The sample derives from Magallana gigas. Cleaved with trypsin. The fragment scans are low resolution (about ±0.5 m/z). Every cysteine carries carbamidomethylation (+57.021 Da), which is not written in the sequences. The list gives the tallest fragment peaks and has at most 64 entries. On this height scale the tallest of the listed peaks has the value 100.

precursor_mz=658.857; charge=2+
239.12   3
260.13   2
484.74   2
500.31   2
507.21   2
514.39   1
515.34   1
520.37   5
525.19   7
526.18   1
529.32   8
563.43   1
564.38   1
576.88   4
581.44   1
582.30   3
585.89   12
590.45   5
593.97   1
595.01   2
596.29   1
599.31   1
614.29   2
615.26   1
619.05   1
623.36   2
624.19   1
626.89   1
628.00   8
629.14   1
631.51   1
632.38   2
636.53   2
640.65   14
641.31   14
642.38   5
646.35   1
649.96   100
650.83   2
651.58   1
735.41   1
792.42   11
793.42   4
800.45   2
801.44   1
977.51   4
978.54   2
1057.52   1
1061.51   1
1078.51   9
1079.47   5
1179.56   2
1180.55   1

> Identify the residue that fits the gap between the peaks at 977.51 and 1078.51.
Difference 101.00, in line with threonine (T) (residue mass 101.05).

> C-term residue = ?
Lysine [K].

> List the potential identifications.
HTTGQPLGGHAIK
Estimated probability: 0.99

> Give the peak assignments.
y6 = 582.30 | y8 = 792.42 | y10 = 977.51 | y11 = 1078.51 | y12²⁺ = 590.45 | b2 = 239.12 | b11 = 1057.52 | b11²⁺ = 529.32 | b12²⁺ = 585.89 | prec-H2O²⁺ = 649.96 | y8 isotope = 793.42 | y10 isotope = 978.54 | y11 isotope = 1079.47

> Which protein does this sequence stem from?
Cathepsin B-like cysteine proteinase (CGI_10027022, K1QS40), residues 277 to 289 (not unique: other genes encoding it, 3).

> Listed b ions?
b2, b11 and b12.

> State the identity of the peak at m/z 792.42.
The peak at m/z 792.42 is the ion y8, which here means the last 8 residues (PLGGHAIK), charge 1+.